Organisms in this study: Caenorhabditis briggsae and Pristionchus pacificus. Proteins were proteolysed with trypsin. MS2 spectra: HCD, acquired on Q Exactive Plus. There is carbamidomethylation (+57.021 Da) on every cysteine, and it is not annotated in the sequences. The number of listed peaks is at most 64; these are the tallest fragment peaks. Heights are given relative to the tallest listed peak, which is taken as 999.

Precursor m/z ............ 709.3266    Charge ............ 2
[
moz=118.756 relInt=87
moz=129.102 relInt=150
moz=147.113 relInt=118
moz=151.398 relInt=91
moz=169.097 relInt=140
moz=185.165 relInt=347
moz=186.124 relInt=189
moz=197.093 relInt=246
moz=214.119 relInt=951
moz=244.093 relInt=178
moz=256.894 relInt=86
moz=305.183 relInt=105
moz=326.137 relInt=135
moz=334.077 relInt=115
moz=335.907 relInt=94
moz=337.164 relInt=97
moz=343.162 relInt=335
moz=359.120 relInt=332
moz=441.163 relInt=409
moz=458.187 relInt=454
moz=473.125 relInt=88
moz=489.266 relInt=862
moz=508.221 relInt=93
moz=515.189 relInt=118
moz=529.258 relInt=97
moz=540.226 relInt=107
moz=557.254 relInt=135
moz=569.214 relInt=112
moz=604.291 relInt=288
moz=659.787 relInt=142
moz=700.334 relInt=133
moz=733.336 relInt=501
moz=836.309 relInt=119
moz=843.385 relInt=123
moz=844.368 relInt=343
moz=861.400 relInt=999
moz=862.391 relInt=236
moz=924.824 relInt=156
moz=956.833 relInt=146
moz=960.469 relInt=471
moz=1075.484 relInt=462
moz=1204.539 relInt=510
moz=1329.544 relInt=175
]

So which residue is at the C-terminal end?
Lysine, K.

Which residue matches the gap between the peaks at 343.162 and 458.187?
The gap comes to 115.025. The residue that fits is aspartate (D), residue mass 115.027.

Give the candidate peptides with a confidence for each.
#1 VNEDVQEDPSGTK, high

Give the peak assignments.
129.102 y1-H2O
147.113 y1
186.124 a2
197.093 b2-NH3
214.119 b2
244.093 int(NE)
305.183 y3
326.137 b3-NH3
343.162 b3
359.120 int(NED)
441.163 b4-NH3
458.187 b4
489.266 y5
529.258 a5
540.226 b5-NH3
557.254 b5
604.291 y6
659.787 y12²⁺
700.334 precursor-H2O²⁺
733.336 y7
843.385 y8-H2O
844.368 y8-NH3
861.400 y8
960.469 y9
1075.484 y10
1204.539 y11

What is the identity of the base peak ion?
Assignment for m/z 861.400: y8, i.e. the last 8 residues (QEDPSGTK), charge 1+.

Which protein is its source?
CPSF_A domain-containing protein (WBGene00112545, A0A2A6CCF2, Pristionchus pacificus), residues 68 to 80.

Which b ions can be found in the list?
b2, b3, b4 and b5.

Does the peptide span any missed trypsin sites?
The peptide contains none.